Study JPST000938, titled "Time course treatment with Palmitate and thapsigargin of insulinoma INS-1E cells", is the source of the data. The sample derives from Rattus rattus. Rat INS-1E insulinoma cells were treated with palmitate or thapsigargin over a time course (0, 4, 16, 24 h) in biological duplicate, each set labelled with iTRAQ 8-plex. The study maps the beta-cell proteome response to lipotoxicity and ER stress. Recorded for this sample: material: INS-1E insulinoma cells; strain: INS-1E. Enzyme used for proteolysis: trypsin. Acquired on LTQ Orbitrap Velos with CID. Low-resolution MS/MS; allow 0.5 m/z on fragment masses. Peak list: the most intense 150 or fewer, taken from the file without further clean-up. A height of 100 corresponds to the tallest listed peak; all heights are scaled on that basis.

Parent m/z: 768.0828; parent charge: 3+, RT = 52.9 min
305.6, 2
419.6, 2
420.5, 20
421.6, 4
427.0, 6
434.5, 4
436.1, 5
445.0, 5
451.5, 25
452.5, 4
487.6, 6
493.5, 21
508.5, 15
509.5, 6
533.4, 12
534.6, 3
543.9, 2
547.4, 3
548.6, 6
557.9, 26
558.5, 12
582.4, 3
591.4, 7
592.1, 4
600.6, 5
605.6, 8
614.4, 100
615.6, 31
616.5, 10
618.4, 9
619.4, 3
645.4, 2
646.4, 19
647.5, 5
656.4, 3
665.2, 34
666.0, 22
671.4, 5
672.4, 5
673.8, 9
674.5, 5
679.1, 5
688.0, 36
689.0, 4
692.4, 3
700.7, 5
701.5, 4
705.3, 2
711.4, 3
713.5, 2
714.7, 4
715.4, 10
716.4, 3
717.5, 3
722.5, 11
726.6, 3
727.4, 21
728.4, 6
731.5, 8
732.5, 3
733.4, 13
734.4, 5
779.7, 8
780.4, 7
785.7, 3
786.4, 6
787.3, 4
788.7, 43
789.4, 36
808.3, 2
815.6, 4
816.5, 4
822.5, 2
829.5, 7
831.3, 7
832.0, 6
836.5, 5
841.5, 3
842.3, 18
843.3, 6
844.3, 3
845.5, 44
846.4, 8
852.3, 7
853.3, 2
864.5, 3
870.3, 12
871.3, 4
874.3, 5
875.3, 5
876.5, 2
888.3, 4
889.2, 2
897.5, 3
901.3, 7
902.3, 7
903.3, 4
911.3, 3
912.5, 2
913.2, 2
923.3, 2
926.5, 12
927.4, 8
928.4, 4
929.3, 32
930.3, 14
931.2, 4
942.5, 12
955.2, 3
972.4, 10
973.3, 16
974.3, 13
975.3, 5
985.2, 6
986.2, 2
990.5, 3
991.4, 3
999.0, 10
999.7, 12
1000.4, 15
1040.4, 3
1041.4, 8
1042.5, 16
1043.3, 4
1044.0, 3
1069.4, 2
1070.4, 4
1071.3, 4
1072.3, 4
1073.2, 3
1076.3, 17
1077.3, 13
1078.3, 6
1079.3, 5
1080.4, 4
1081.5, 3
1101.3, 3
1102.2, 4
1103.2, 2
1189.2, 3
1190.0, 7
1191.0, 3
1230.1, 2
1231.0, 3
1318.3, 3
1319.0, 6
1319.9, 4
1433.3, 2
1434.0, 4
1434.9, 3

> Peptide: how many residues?
Residues: 14.

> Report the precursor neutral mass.
2301.227 Da, calculated as (m/z − 1.00728) × 3.

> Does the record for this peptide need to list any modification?
Yes, the peptide carries an iTRAQ 8-plex tag on the N-terminus and an iTRAQ 8-plex tag on K14.

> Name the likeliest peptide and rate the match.
- (+304.21)-DLISHDELFSNIYK(+304.21), probability 0.90

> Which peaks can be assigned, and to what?
614.4 → y2
788.7 → b11(2+)
688.0 → b9(2+)
615.6 → y2 M+1
557.9 → b7(2+)
451.5 → y1
493.5 → b6(2+)
727.4 → y3
420.5 → b1
646.4 → b3
733.4 → b4
926.5 → b13(2+)
942.5 → y13(2+)
533.4 → b2
722.5 → b10-H2O(2+)
715.4 → b4-H2O
618.4 → a3
731.5 → b10(2+)
728.4 → y3 M+1
647.5 → b3 M+1
734.4 → b4 M+1
452.5 → y1 M+1
421.6 → b1 M+1
534.6 → b2 M+1
716.4 → b4-H2O M+1
841.5 → y4

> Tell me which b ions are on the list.
b1, b2, b3, b4, b6, b7, b9, b10, b11 and b13.

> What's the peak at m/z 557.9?
That peak, m/z 557.9, is b7(2+): the first 7 residues (DLISHDE), charge 2+.